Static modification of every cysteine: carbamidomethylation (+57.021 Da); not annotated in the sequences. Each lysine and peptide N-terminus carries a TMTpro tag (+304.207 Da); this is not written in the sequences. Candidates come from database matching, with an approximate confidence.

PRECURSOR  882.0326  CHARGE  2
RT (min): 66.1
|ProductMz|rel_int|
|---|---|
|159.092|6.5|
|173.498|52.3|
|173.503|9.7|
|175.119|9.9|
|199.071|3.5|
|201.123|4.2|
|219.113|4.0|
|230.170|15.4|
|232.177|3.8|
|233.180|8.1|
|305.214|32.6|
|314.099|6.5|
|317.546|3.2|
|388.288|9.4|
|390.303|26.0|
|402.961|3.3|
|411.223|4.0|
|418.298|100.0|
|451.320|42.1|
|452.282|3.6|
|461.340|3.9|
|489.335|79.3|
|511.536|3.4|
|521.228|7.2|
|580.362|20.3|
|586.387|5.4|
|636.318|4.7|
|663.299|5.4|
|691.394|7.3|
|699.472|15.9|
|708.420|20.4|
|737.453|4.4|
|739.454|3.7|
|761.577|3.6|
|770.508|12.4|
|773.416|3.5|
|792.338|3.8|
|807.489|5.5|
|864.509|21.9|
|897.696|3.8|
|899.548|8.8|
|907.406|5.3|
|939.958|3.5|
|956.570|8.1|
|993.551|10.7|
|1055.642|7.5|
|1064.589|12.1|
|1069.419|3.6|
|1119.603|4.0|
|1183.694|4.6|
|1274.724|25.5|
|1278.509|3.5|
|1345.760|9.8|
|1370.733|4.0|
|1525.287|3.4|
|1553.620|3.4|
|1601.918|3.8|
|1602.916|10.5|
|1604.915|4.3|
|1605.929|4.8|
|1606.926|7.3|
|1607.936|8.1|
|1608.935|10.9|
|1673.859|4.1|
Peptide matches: {"LAPLAEGVQEK": "99%"}
Mods: only the fixed ones | Formula: C67[13C]14H137N15[15N]4O23 | Theoretical neutral mass: 1762.0486 Da | Error: +1.2 ppm | Explained intensity: 64% | Bond coverage: 10 of 10 | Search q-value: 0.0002 | From protein: Apolipoprotein A-IV (Apoa4, P02651) | Residues: 223-233 | Protein's organism: Rattus norvegicus | Neutral mass: 1762.051 Da | Order not fixed by the main ion series: none
Labelled peaks: 305.214 is cleaved tag | 390.303 is a1 | 411.223 is internal PLAE | 418.298 is b1 | 451.320 is y1 | 461.340 is a2 | 489.335 is b2 | 580.362 is y2 | 586.387 is b3 | 691.394 is y3-NH3 | 699.472 is b4 | 708.420 is y3 | 770.508 is b5 | 807.489 is y4 | 864.509 is y5 | 899.548 is b6 | 956.570 is b7 | 993.551 is y6 | 1055.642 is b8 | 1064.589 is y7 | 1183.694 is b9 | 1274.724 is y9 | 1345.760 is y10

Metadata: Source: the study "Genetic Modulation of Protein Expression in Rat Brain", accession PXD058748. The sample was obtained from Rattus norvegicus. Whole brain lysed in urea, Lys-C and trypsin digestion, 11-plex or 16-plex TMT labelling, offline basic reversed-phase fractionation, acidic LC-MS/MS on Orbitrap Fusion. Sample conditions: material: whole brain. Protease used: trypsin. Peptides were fragmented with HCD and the spectra were recorded on Orbitrap Fusion.